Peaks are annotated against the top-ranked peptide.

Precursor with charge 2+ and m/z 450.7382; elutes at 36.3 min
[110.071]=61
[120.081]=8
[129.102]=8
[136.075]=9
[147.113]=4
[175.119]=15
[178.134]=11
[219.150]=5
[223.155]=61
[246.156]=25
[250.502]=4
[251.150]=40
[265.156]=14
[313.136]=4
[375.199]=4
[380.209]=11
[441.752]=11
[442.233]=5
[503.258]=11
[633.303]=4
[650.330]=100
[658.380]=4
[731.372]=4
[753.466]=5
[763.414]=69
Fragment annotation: 110.071 H immonium; 120.081 F immonium; 175.119 y(1); 223.155 a(2); 246.156 y(2); 251.150 b(2); 375.199 y(3); 380.209 b(3)-H2O; 503.258 y(4); 633.303 y(5)-NH3; 650.330 y(5); 763.414 y(6)
What it could be:
#1 HLFQEAR (prob. 0.99)
Modified residues: none
Chemical formula: C40H61N13O11
Calculated mass: 899.4613 Da
Precursor error: +0.6 ppm
Bonds covered: 6 of 6
Observed mass: 899.462 Da
Stretches of unproven order: none

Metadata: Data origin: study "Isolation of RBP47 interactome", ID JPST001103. The biological material was derived from Arabidopsis thaliana. Digestion: trypsin. The mass spectrometer used for acquisition was LTQ Orbitrap.